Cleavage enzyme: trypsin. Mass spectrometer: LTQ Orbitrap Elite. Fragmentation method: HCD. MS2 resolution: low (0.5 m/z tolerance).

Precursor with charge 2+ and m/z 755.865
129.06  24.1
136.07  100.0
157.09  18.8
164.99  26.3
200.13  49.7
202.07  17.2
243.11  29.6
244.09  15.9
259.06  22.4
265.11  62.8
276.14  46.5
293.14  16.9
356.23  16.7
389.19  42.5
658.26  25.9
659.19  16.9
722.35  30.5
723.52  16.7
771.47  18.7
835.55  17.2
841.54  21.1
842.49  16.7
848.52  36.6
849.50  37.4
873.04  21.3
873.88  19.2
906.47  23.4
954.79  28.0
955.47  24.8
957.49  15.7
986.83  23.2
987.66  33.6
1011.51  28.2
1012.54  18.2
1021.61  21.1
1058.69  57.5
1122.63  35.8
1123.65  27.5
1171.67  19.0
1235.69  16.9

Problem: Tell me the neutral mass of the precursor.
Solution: 1509.715 Da, i.e. (m/z − 1.00728) × 2.

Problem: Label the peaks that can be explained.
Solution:
722.35 y6
835.55 y7 +I
906.47 y8 +A
1021.61 y9 +D
1122.63 y10 +T
1235.69 y11 +I
157.09 y1-H2O
259.06 b2-NH3
658.26 b6-H2O
771.47 b7-H2O
957.49 b9-H2O
276.14 y2 or b2
389.19 b3 or y3
723.52 y6 13C
1123.65 y10 13C

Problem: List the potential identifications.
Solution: M(ox)QITDAIADM(ox)LTR (confidence 0.99)

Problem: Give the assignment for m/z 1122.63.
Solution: m/z 1122.63 is y10: the last 10 residues (TDAIADMLTR), charge 1+.

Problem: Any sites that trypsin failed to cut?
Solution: There are none.

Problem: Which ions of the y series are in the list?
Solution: y6, y7, y8, y9, y10 and y11.